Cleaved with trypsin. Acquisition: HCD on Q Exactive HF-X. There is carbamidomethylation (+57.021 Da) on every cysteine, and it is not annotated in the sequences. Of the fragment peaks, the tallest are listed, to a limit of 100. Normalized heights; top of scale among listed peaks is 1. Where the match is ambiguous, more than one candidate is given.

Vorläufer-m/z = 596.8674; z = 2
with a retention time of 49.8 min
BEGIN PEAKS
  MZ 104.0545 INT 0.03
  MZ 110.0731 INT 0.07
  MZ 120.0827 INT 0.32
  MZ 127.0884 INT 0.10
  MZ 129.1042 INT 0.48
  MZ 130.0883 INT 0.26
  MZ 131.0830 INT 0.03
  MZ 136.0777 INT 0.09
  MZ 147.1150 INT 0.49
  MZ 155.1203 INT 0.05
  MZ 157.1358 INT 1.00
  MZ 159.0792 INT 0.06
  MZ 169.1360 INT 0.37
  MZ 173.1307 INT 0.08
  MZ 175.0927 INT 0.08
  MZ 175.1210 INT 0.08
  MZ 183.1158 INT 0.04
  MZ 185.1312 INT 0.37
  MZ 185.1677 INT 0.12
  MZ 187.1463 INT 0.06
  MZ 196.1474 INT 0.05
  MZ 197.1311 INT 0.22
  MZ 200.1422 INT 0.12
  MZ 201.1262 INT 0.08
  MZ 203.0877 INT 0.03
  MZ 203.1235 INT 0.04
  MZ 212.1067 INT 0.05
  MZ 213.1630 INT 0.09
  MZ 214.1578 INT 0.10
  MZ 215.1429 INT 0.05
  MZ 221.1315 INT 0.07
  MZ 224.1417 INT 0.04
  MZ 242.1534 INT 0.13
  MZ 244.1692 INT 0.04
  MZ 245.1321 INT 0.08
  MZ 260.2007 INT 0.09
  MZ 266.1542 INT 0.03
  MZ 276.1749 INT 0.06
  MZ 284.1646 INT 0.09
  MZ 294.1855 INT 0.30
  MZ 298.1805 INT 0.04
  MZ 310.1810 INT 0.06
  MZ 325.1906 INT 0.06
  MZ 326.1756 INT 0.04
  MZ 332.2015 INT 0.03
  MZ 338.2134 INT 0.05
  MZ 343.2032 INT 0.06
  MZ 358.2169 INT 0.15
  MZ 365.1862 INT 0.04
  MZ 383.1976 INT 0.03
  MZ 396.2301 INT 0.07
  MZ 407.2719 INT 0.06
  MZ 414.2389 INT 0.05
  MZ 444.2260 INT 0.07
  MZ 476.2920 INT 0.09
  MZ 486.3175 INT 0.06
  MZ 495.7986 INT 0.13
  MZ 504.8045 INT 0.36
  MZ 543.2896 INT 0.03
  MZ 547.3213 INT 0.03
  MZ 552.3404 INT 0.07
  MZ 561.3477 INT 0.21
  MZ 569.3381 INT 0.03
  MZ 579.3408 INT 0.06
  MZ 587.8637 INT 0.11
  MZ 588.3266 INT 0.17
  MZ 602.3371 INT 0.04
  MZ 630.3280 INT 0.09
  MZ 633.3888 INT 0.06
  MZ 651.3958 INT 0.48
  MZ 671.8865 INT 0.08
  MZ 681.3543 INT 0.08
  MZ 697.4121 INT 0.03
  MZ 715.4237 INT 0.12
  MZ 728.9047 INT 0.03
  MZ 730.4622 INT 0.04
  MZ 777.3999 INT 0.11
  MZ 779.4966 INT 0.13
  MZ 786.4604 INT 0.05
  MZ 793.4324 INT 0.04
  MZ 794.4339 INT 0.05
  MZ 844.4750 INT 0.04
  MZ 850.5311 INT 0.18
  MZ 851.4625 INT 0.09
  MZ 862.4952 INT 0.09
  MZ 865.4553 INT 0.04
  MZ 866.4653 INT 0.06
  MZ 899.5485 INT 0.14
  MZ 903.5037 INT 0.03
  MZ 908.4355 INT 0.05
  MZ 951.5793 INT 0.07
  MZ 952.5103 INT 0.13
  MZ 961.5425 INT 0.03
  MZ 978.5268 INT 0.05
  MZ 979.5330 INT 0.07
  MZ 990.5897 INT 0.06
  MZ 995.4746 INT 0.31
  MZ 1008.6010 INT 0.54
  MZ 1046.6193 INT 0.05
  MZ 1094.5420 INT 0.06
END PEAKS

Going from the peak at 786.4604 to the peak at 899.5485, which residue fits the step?
Delta = 113.0881; match: leucine or isoleucine (L/I) (residue mass 113.0841).

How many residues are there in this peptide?
11 amino acid residues.

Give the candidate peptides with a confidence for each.
ALGTAKPFLFK (confidence 99%)

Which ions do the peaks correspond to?
147.1150	y1 +K
294.1855	y2 +F
407.2719	y3 +L
651.3958	y5 +PF
779.4966	y6 +K
850.5311	y7 +A
951.5793	y8 +T
476.2920	y8++
1008.6010	y9 +G
504.8045	y9++
561.3477	y10++ +L
185.1312	b2 +AL
242.1534	b3 +G
343.2032	b4 +T
414.2389	b5 +A
786.4604	b8 +KPF
899.5485	b9 +L
1046.6193	b10 +F
129.1042	y1-H2O
130.0883	y1-NH3
276.1749	y2-H2O
990.5897	y9-H2O
495.7986	y9-H2O++
552.3404	y10-H2O++
224.1417	b3-H2O
325.1906	b4-H2O
396.2301	b5-H2O
157.1358	a2
214.1578	a3
587.8637	p-H2O++
131.0830	internal-GT-CO
159.0792	internal-GT
200.1422	internal-AK
245.1321	internal-PF
358.2169	internal-PFL
486.3175	internal-KPFL
120.0827	imm. F

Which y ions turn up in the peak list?
y1, y2, y3, y5, y6, y7, y8, y9 and y10.